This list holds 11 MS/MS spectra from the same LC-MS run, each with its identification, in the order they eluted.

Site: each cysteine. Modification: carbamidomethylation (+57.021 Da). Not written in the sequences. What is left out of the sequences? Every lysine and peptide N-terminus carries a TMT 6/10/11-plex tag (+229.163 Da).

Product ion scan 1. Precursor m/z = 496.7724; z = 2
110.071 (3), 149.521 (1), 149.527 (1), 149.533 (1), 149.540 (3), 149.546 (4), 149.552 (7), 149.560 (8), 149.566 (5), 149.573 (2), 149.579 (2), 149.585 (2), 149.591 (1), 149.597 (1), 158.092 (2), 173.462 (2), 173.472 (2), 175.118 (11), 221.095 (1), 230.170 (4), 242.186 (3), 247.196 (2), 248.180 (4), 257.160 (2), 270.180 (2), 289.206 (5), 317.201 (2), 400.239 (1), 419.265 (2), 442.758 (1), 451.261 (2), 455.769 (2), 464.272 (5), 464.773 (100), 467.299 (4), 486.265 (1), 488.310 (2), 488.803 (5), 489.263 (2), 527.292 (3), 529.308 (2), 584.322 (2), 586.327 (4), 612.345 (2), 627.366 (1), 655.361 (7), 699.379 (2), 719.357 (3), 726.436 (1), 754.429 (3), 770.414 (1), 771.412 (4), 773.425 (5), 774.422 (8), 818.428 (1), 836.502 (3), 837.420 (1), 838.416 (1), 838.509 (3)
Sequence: SM[Oxidation]PSAVR - strong, 90%
Bonds covered: 4 of 6 | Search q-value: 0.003 | Organism: Chaetomium thermophilum
Marked peaks: 175.118 is y1 | 529.308 is y5 | 317.201 is b1 | 719.357 is b5 | 818.428 is b6 | 158.092 is y1-NH3 | 257.160 is y2-NH3 | 612.345 is y6-CH4SO | 400.239 is b2-CH4SO | 584.322 is b4-CH4SO | 655.361 is b5-CH4SO | 754.429 is b6-CH4SO | 289.206 is a1 | 464.773 is precursor-CH4SO^2 | 230.170 is whole tag

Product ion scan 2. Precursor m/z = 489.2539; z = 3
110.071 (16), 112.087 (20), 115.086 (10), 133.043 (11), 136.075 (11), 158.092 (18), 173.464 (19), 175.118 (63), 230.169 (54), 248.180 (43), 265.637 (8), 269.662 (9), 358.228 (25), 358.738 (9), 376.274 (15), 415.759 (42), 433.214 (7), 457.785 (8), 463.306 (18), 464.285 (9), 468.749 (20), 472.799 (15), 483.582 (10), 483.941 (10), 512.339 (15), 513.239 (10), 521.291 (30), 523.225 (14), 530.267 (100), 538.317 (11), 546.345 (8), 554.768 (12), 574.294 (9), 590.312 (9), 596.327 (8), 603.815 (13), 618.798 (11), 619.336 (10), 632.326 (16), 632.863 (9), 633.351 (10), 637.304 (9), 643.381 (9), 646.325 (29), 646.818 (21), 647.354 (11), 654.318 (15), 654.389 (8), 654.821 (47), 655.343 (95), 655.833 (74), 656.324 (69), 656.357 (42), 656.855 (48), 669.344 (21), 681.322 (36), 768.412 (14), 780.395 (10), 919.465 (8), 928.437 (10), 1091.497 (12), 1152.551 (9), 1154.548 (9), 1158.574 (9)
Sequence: QYCVRPNSGR - very strong, 99%
Bonds covered: 8 of 9 | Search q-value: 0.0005 | Organism: Chaetomium thermophilum
Marked peaks: 175.118 is y1 | 433.214 is y4 | 530.267 is y5 | 265.637 is y5^2 | 554.768 is y9^2 | 358.228 is b1 | 521.291 is b2 | 681.322 is b3 | 780.395 is b4 | 468.749 is b5^2 | 574.294 is b7^2 | 646.325 is b9^2 | 158.092 is y1-NH3 | 513.239 is y5-NH3 | 669.344 is y6-NH3 | 768.412 is y7-NH3 | 928.437 is y8-NH3 | 1091.497 is y9-NH3 | 919.465 is b5-NH3 | 483.582 is precursor-NH3^3 | 112.087 is immonium R-NH3 | 133.043 is immonium C(cam) | 136.075 is immonium Y | 230.169 is whole tag

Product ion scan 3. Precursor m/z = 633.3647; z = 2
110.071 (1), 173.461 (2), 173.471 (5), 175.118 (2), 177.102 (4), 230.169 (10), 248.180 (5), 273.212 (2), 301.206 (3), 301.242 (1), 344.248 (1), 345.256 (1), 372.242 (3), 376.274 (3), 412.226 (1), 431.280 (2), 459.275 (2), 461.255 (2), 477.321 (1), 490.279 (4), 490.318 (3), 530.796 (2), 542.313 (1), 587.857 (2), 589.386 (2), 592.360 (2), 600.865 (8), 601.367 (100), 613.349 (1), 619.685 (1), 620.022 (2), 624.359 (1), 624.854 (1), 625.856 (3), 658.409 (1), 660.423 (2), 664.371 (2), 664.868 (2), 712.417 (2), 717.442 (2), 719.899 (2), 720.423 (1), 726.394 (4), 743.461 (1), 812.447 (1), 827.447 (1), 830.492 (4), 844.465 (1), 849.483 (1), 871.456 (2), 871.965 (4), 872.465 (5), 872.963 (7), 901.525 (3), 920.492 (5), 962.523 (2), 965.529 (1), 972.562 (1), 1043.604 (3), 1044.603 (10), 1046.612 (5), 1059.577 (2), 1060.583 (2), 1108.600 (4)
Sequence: AASM[Oxidation]AVNK - strong, 90%
Bonds covered: 7 of 7 | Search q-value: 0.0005 | Organism: Chaetomium thermophilum
Marked peaks: 376.274 is y1 | 490.318 is y2 | 589.386 is y3 | 660.423 is y4 | 965.529 is y7 | 301.206 is b1 | 372.242 is b2 | 459.275 is b3 | 743.461 is y5-CH4SO | 830.492 is y6-CH4SO | 901.525 is y7-CH4SO | 542.313 is b4-CH4SO | 613.349 is b5-CH4SO | 712.417 is b6-CH4SO | 273.212 is a1 | 344.248 is a2 | 431.280 is a3 | 601.367 is precursor-CH4SO^2 | 624.359 is precursor-H2O^2 | 624.854 is precursor-NH3^2 | 230.169 is whole tag

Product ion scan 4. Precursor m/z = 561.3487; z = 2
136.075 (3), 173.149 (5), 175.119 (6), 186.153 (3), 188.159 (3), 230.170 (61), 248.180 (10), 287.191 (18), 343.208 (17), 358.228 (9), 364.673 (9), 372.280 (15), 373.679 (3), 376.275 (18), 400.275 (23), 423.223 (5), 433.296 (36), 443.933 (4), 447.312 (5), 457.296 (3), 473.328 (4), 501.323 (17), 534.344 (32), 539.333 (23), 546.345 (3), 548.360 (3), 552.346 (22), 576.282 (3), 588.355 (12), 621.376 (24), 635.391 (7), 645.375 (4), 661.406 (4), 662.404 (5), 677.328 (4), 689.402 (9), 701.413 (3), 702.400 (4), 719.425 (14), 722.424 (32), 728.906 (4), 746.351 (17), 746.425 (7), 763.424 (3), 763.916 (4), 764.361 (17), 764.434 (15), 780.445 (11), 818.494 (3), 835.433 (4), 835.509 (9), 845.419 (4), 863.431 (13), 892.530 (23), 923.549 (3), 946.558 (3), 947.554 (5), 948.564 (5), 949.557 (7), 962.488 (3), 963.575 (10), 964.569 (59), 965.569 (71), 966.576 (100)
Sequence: GLTSTGK - very strong, 99%
Bonds covered: 6 of 6 | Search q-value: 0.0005 | Organism: Chaetomium thermophilum
Marked peaks: 376.275 is y1 | 433.296 is y2 | 534.344 is y3 | 621.376 is y4 | 722.424 is y5 | 835.509 is y6 | 287.191 is b1 | 400.275 is b2 | 501.323 is b3 | 588.355 is b4 | 689.402 is b5 | 746.425 is b6 | 372.280 is a2 | 473.328 is a3 | 661.406 is a5 | 552.346 is precursor-H2O^2 | 230.170 is whole tag

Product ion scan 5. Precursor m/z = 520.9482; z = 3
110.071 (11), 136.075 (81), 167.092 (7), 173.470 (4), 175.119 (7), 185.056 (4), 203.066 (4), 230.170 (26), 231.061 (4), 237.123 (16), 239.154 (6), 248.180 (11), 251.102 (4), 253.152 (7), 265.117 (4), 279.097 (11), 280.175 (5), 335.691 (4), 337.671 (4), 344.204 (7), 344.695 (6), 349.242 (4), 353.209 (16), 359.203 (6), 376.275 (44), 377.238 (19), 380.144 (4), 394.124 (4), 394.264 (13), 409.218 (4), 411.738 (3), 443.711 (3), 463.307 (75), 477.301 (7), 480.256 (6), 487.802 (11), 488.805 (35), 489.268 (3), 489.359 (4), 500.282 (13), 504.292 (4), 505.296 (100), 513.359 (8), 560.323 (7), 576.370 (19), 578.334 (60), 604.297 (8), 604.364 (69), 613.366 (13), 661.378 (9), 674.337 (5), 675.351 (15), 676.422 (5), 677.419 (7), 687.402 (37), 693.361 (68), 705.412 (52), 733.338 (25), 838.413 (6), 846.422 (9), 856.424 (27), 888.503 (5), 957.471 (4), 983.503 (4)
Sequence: FQVTYDDSK - very strong, 99%
Bonds covered: 8 of 8 | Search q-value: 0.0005 | Organism: Chaetomium thermophilum
Marked peaks: 376.275 is y1 | 463.307 is y2 | 578.334 is y3 | 693.361 is y4 | 856.424 is y5 | 957.471 is y6 | 377.238 is b1 | 505.296 is b2 | 604.364 is b3 | 705.412 is b4 | 983.503 is b6 | 560.323 is y3-H2O | 675.351 is y4-H2O | 838.413 is y5-H2O | 687.402 is b4-H2O | 349.242 is a1 | 477.301 is a2 | 576.370 is a3 | 677.419 is a4 | 185.056 is int. DS-H2O | 203.066 is int. DS | 231.061 is int. DD | 237.123 is int. TY-CO | 251.102 is int. YD-CO | 265.117 is int. TY | 279.097 is int. YD | 380.144 is int. TYD | 394.124 is int. YDD | 136.075 is immonium Y | 230.170 is whole tag

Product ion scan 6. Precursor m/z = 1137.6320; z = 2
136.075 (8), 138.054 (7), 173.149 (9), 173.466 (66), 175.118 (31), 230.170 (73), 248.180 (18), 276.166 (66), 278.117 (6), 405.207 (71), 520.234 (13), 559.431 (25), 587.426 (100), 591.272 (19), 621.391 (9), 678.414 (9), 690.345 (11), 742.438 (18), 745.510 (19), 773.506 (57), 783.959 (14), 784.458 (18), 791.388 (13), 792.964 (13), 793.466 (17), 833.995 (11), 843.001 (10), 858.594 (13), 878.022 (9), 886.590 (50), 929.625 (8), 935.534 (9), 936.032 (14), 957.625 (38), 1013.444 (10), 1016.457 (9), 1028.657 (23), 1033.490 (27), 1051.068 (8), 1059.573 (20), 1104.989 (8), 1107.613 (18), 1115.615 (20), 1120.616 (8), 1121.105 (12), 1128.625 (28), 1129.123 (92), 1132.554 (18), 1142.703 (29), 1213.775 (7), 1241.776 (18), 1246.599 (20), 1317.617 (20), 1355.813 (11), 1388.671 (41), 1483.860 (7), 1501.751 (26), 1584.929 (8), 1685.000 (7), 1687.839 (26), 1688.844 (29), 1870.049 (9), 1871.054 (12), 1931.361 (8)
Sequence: KWLAANVNQTVADETR - very strong, 99%
Bonds covered: 15 of 15 | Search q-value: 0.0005 | Organism: Chaetomium thermophilum
Marked peaks: 175.118 is y1 | 276.166 is y2 | 405.207 is y3 | 520.234 is y4 | 591.272 is y5 | 690.345 is y6 | 791.388 is y7 | 1033.490 is y9 | 1132.554 is y10 | 1246.599 is y11 | 1388.671 is y13 | 1501.751 is y14 | 1687.839 is y15 | 587.426 is b1 | 773.506 is b2 | 886.590 is b3 | 957.625 is b4 | 1028.657 is b5 | 1142.703 is b6 | 1241.776 is b7 | 1355.813 is b8 | 678.414 is b8^2 | 1483.860 is b9 | 742.438 is b9^2 | 1584.929 is b10 | 792.964 is b10^2 | 878.022 is b12^2 | 1870.049 is b13 | 935.534 is b13^2 | 1016.457 is y9-NH3 | 783.959 is b10-H2O^2 | 784.458 is b10-NH3^2 | 833.995 is b11-NH3^2 | 559.431 is a1 | 745.510 is a2 | 858.594 is a3 | 929.625 is a4 | 1213.775 is a7 | 1128.625 is precursor-H2O^2 | 1129.123 is precursor-NH3^2 | 230.170 is whole tag | 793.466 is b10^2+i | 936.032 is b13^2+i | 1688.844 is y15+i | 1871.054 is b13+i

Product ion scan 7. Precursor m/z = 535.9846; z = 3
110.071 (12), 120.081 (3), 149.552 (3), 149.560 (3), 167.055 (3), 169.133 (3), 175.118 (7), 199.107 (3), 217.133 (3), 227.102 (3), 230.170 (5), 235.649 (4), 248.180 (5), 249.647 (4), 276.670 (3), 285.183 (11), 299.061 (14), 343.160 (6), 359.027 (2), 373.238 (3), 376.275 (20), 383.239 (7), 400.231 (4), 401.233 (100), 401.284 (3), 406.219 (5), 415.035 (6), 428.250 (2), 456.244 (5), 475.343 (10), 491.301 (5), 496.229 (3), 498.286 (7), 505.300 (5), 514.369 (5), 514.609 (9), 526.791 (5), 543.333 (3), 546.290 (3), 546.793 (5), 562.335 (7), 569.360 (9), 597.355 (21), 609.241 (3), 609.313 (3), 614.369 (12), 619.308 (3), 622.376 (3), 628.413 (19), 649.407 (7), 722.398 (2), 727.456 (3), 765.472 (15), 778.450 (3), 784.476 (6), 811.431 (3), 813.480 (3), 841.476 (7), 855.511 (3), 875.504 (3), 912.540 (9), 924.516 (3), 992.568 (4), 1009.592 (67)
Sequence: GNPVPFHNIILR - very strong, 99%
Bonds covered: 9 of 11 | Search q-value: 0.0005 | Organism: Chaetomium thermophilum
Marked peaks: 175.118 is y1 | 401.284 is y3 | 514.369 is y4 | 628.413 is y5 | 765.472 is y6 | 383.239 is y6^2 | 912.540 is y7 | 1009.592 is y8 | 505.300 is y8^2 | 401.233 is b2 | 498.286 is b3 | 597.355 is b4 | 841.476 is b6 | 546.793 is b8^2 | 992.568 is y8-NH3 | 373.238 is a2 | 569.360 is a4 | 813.480 is a6 | 496.229 is int. PFHN | 609.313 is int. PFHNI | 722.398 is int. PFHNII | 110.071 is immonium H | 120.081 is immonium F | 230.170 is whole tag

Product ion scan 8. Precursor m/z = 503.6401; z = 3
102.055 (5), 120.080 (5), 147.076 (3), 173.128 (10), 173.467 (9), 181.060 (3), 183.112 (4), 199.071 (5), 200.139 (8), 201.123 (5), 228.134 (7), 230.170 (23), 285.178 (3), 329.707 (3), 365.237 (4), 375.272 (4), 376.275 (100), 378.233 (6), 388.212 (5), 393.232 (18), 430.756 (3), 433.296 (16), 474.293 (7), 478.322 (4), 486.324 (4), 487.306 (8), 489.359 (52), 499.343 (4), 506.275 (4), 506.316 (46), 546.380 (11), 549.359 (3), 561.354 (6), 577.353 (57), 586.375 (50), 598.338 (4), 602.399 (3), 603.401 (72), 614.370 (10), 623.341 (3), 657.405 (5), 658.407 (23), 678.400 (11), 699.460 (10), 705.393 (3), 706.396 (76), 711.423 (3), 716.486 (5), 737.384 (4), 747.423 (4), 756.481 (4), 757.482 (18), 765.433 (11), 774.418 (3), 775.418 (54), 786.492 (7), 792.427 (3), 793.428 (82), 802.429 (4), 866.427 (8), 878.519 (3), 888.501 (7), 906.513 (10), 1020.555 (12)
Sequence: YLAESLNLK - very strong, 99%
Bonds covered: 8 of 8 | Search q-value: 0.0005 | Organism: Chaetomium thermophilum
Marked peaks: 376.275 is y1 | 489.359 is y2 | 603.401 is y3 | 716.486 is y4 | 393.232 is b1 | 506.316 is b2 | 577.353 is b3 | 706.396 is b4 | 793.428 is b5 | 906.513 is b6 | 1020.555 is b7 | 586.375 is y3-NH3 | 699.460 is y4-NH3 | 786.492 is y5-NH3 | 775.418 is b5-H2O | 888.501 is b6-H2O | 365.237 is a1 | 478.322 is a2 | 549.359 is a3 | 678.400 is a4 | 765.433 is a5 | 878.519 is a6 | 173.128 is int. SL-CO | 183.112 is int. SL-H2O | 200.139 is int. LN-CO | 201.123 is int. SL | 228.134 is int. LN | 102.055 is immonium E | 230.170 is whole tag

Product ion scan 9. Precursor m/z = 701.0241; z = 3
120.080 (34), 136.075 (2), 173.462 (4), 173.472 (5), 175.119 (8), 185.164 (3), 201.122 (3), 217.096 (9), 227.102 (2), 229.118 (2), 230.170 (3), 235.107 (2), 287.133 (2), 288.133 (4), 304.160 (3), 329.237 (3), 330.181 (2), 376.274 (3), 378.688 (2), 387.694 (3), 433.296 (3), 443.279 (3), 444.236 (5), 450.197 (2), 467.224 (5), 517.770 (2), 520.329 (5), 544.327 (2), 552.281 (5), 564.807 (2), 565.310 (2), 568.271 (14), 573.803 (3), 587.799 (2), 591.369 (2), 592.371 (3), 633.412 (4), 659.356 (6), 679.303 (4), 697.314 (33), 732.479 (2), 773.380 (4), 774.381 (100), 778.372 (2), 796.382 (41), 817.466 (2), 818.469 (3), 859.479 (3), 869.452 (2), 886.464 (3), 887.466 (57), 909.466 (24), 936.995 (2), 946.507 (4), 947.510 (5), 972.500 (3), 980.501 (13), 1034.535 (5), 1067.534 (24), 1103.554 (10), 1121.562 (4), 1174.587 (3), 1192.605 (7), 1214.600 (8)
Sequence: VNTDDIFSALVETYER - very strong, 99%
Bonds covered: 15 of 15 | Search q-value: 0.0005 | Organism: Chaetomium thermophilum
Marked peaks: 175.119 is y1 | 304.160 is y2 | 467.224 is y3 | 568.271 is y4 | 697.314 is y5 | 796.382 is y6 | 909.466 is y7 | 980.501 is y8 | 1067.534 is y9 | 1214.600 is y10 | 329.237 is b1 | 443.279 is b2 | 544.327 is b3 | 659.356 is b4 | 774.381 is b5 | 887.466 is b6 | 1034.535 is b7 | 1121.562 is b8 | 1192.605 is b9 | 287.133 is y2-NH3 | 450.197 is y3-NH3 | 679.303 is y5-H2O | 778.372 is y6-H2O | 869.452 is b6-H2O | 1103.554 is b8-H2O | 1174.587 is b9-H2O | 201.122 is int. DI-CO | 217.096 is int. FS-H2O | 229.118 is int. DI | 235.107 is int. FS | 120.080 is immonium F | 136.075 is immonium Y | 230.170 is whole tag

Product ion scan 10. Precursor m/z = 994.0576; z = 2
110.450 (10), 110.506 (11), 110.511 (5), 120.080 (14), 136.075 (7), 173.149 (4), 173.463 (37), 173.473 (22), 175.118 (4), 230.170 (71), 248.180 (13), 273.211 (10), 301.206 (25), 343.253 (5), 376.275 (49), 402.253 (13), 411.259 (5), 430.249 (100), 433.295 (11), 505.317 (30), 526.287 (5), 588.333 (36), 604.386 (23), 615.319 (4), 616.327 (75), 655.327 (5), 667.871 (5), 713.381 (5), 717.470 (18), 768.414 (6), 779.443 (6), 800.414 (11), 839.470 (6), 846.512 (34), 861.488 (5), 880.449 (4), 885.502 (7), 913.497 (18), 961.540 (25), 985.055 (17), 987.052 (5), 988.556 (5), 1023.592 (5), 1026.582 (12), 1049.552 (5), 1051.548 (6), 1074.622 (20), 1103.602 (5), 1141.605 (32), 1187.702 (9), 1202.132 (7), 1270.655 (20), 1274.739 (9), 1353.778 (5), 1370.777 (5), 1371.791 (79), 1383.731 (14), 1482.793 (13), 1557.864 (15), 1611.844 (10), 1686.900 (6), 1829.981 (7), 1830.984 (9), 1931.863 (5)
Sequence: AEWPSLLDELVEK - very strong, 99%
Bonds covered: 12 of 12 | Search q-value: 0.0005 | Organism: Chaetomium thermophilum
Marked peaks: 376.275 is y1 | 505.317 is y2 | 604.386 is y3 | 717.470 is y4 | 846.512 is y5 | 961.540 is y6 | 1074.622 is y7 | 1187.702 is y8 | 1274.739 is y9 | 1371.791 is y10 | 1557.864 is y11 | 779.443 is y11^2 | 1686.900 is y12 | 301.206 is b1 | 430.249 is b2 | 616.327 is b3 | 713.381 is b4 | 800.414 is b5 | 913.497 is b6 | 1026.582 is b7 | 1141.605 is b8 | 1270.655 is b9 | 1383.731 is b10 | 1482.793 is b11 | 1611.844 is b12 | 1353.778 is y10-H2O | 273.211 is a1 | 402.253 is a2 | 588.333 is a3 | 885.502 is a6 | 985.055 is precursor-H2O^2 | 411.259 is int. PSLL | 526.287 is int. PSLLD | 655.327 is int. PSLLDE | 230.170 is whole tag

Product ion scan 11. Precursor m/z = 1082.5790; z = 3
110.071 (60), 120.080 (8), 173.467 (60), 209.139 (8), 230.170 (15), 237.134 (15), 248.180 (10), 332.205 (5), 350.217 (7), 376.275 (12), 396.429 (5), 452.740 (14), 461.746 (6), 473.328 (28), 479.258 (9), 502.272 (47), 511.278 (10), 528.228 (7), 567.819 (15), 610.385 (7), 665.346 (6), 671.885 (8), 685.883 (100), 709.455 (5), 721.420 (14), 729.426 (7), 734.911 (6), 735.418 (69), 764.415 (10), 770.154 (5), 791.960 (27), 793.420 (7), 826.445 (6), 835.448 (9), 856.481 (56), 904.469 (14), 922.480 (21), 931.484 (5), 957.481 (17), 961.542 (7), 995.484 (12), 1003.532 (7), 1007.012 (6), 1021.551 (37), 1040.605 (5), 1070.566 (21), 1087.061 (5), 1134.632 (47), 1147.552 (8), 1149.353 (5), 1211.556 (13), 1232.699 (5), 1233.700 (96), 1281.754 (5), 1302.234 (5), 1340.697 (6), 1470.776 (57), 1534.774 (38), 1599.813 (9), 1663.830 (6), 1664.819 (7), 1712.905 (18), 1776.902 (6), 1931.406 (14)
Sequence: TNYGVASVLVHVLEPIITDSDAIM[Oxidation]TVSR - very strong, 98%
Bonds covered: 15 of 27 | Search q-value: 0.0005 | Organism: Chaetomium thermophilum
Marked peaks: 793.420 is y7 | 995.484 is y9 | 1211.556 is y11 | 1534.774 is y14 | 1663.830 is y15 | 1776.902 is y16 | 1007.012 is y18^2 | 665.346 is b4 | 764.415 is b5 | 835.448 is b6 | 922.480 is b7 | 1021.551 is b8 | 1134.632 is b9 | 1233.700 is b10 | 685.883 is b11^2 | 735.418 is b12^2 | 791.960 is b13^2 | 856.481 is b14^2 | 961.542 is b16^2 | 729.426 is y7-CH4SO | 931.484 is y9-CH4SO | 1147.552 is y11-CH4SO | 1470.776 is y14-CH4SO | 1599.813 is y15-CH4SO | 1712.905 is y16-CH4SO | 904.469 is b7-H2O | 1003.532 is b8-H2O | 209.139 is int. VH-CO | 237.134 is int. VH | 350.217 is int. LVH | 479.258 is int. HVLE | 110.071 is immonium H | 230.170 is whole tag

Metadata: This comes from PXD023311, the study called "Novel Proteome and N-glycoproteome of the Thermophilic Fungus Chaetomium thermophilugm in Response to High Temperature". Species sampled: Thermochaetoides thermophila. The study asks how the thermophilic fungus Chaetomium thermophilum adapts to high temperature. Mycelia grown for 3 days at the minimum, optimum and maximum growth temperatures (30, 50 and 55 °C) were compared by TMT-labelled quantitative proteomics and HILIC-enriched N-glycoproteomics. The sample: strain: CGMCC 3.17990; material: mycelium; medium: CCM medium; time: 3 days growth; temperature: 30, 50 and 55 °C mixed in one TMT set; fraction: 16. Proteolysis: trypsin. Instrument: Q Exactive Plus, HCD.